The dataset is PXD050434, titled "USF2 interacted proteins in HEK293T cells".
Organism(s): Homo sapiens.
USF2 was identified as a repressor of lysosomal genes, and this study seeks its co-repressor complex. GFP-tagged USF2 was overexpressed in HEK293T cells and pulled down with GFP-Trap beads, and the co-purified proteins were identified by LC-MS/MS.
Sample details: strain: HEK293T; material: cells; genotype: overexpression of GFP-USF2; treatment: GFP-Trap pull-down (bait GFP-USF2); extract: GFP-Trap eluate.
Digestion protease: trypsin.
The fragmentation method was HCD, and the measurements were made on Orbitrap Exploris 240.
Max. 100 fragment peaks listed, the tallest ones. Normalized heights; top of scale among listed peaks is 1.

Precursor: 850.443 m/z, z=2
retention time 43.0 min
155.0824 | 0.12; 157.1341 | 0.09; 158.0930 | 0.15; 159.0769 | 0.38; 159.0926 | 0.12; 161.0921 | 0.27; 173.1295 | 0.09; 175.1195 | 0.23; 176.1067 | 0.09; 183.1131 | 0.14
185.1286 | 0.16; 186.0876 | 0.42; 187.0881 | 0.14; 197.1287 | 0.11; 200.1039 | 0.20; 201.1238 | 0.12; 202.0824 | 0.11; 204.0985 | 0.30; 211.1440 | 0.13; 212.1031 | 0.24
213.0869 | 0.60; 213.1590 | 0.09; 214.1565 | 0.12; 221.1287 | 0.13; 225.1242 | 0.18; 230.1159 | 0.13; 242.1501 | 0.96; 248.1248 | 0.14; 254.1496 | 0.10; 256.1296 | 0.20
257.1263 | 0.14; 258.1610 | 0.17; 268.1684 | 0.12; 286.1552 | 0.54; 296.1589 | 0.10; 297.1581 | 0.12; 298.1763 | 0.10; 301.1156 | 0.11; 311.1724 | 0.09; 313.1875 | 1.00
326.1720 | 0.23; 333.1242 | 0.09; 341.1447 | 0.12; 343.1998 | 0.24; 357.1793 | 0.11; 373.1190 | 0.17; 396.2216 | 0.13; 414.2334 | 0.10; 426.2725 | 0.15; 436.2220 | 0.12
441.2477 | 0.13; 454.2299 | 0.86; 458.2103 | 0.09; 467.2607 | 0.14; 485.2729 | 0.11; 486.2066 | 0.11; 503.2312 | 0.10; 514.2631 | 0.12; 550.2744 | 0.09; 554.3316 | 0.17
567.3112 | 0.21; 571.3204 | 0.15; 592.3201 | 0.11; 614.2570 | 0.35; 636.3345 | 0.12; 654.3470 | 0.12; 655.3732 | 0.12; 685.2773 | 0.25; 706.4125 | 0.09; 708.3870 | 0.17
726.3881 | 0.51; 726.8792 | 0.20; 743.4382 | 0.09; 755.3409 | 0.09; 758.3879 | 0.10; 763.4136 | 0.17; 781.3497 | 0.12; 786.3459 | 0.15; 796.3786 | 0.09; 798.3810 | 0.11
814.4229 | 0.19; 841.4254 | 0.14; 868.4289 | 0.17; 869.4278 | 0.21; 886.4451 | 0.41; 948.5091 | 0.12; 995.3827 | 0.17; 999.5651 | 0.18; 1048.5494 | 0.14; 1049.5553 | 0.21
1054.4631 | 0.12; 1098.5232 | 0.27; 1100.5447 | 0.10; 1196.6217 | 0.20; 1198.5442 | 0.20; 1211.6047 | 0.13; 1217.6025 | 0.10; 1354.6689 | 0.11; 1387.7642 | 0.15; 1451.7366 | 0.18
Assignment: IQALQTAC(cam)PDLQLSAA
Match probability: 98%
Modified residues: carbamidomethylation on C8
Calculated mass: 1698.8611 Da
Source protein: Pericentriolar material 1 protein (PCM1, Q15154)
Location: 763-778
Species: Homo sapiens
Ions assigned:
  161.09 y2 +AA
  248.12 y3 +S
  814.42 y8
  242.15 b2 +IQ
  313.19 b3 +A
  426.27 b4 +L
  554.33 b5 +Q
  655.37 b6 +T
  886.45 b8 +AC(cam)
  1098.52 b10 +PD
  1211.60 b11 +L
  230.12 y3-H2O
  343.20 y4-H2O
  225.12 b2-NH3
  296.16 b3-NH3
  868.43 b8-H2O
  869.43 b8-NH3
  214.16 a2
  841.43 p-H2O^2
  326.17 int. PDL
  333.12 int. TAC(cam)
  357.18 int. DLQ
  373.12 int. C(cam)PD
  414.23 int. ALQT
  441.25 int. QALQ
  454.23 int. PDLQ
  567.31 int. PDLQL
  654.35 int. PDLQLS